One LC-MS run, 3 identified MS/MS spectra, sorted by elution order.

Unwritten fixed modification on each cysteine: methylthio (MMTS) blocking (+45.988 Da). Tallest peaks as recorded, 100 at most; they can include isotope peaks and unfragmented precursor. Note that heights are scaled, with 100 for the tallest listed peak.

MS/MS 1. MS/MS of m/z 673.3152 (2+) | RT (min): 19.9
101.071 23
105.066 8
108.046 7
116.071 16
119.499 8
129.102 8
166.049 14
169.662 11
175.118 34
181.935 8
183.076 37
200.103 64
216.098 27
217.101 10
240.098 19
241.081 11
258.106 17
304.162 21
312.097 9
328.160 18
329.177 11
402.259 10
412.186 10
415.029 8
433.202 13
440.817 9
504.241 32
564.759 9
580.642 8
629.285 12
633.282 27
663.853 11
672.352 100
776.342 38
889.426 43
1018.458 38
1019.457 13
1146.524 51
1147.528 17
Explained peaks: immonium Q (101.071) | y1+ (175.118) | b2-NH3+ (183.076) | b2+ (200.103) | internal QE-H2O (240.098) | internal QE (258.106) | y2+ (304.162) | b3+ (328.160) | y3+ (433.202) | y4+ (504.241) | y9-H2O++ (564.759) | y10-NH3++ (629.285) | y5+ (633.282) | y6+ (776.342) | y7+ (889.426) | y8+ (1018.458) | y8+ 13C (1019.457) | y9+ (1146.524) | y9+ 13C (1147.528)
Shortlist:
#1 AQQELE(me)EAEER - 85%
#2 other - 15%

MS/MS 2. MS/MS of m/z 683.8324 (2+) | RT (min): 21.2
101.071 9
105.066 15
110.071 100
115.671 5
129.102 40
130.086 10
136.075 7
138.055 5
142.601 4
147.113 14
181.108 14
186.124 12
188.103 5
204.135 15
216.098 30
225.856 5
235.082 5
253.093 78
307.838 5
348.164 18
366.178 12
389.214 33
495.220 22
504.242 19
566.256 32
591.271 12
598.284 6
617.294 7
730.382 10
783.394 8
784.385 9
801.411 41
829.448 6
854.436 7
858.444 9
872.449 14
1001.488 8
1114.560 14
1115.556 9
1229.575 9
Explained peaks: immonium Q (101.071) | immonium H (110.071) | y1-H2O+ (129.102) | y1-NH3+ (130.086) | y1+ (147.113) | y2-H2O+ (186.124) | y2+ (204.135) | b2-H2O+ (235.082) | b2+ (253.093) | b3-H2O+ (348.164) | b3+ (366.178) | y4+ (389.214) | b4+ (495.220) | y5+ (504.242) | b5+ (566.256) | y6+ (591.271) | internal PLSN(deam)GQ (598.284) | y8-H2O+ (783.394) | y8-NH3+ (784.385) | y8+ (801.411) | y9-H2O+ (854.436) | y9+ (872.449) | y10+ (1001.488)
Shortlist:
#1 HDLEAPLSN(deam)GQGK - 98%

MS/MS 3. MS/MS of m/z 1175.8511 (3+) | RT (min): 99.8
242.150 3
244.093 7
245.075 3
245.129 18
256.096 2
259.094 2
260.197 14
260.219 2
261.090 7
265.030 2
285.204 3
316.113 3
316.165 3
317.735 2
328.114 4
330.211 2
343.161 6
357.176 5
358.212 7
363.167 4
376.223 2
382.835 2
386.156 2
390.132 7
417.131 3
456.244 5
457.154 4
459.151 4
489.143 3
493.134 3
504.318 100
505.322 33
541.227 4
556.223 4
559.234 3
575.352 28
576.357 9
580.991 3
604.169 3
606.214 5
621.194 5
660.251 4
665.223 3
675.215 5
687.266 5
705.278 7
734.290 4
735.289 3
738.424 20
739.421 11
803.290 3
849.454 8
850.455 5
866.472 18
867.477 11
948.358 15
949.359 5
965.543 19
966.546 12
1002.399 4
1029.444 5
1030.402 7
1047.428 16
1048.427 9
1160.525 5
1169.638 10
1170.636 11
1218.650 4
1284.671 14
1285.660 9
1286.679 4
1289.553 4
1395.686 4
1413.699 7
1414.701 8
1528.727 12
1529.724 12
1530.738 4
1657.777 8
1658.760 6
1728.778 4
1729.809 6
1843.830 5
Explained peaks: internal LQ (242.150) | internal NE (244.093) | internal ED (245.075) | internal PF (245.129) | internal EE (259.094) | y2+ (260.197) | internal DC (265.030) | internal DAE (316.113) | internal APF (316.165) | internal EVN (343.161) | internal LQD (357.176) | internal PFL (358.212) | internal QYA (363.167) | internal NEVL (456.244) | internal EDED (489.143) | y4+ (504.318) | y4+ 13C (505.322) | y5+ (575.352) | y5+ 13C (576.357) | y6+ (738.424) | y6+ 13C (739.421) | y7-NH3+ (849.454) | y7-NH3+ 13C (850.455) | y7+ (866.472) | y7+ 13C (867.477) | y8+ (965.543) | y8+ 13C (966.546) | y10+ (1169.638) | y10+ 13C (1170.636) | y11+ (1284.671) | y12-H2O+ (1395.686) | y12+ (1413.699) | y12+ 13C (1414.701) | y13+ (1528.727) | y13+ 13C (1529.724) | y13+ 13C2 (1530.738) | y14+ (1657.777) | y15+ (1728.778) | y16+ (1843.830)
Shortlist:
#1 M(ox)EESEVNEVLQDCLDAEDEDGFVQYAPFLK picked at isotope +1 - 85%
#2 other - 15%

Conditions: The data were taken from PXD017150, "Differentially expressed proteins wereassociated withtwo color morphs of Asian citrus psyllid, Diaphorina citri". The sample material stems from Diaphorina citri. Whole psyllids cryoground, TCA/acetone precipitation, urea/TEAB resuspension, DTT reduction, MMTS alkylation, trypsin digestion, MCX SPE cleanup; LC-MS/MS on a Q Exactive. Digestion was done with trypsin. Run on Q Exactive.